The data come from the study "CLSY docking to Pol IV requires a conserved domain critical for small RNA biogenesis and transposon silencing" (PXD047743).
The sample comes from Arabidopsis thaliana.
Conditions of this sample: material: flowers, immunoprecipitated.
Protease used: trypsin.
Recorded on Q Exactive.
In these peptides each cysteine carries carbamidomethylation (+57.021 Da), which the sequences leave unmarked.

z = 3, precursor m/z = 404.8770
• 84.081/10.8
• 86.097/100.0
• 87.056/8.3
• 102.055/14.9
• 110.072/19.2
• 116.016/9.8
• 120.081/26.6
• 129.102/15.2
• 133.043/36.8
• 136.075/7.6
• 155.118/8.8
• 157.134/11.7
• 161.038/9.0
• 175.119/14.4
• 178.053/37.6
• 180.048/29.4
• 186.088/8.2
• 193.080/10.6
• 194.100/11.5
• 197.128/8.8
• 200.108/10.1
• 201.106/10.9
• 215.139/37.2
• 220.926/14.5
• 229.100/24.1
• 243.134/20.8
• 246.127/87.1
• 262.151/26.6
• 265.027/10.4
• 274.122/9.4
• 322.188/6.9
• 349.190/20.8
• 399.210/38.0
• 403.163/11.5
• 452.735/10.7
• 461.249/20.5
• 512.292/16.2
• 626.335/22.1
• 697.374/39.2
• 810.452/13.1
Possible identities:
#1 CLELANLHSR: 99%
Modified residues: only the fixed ones; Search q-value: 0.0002; Residues the ladder does not order: C1-L2
Labelled peaks: 175.12 -> y1 | 262.15 -> y2 | 399.21 -> y3 | 200.11 -> y3++ | 512.29 -> y4 | 626.34 -> y5 | 697.37 -> y6 | 349.19 -> y6++ | 810.45 -> y7 | 274.12 -> b2 | 403.16 -> b3 | 461.25 -> y8-H2O++ | 133.04 -> a1 | 246.13 -> a2 | 186.09 -> int(AN) | 215.14 -> int(LE-CO) | 243.13 -> int(LE) | 86.10 -> imm(L/I) | 87.06 -> imm(N) | 102.06 -> imm(E) | 110.07 -> imm(H)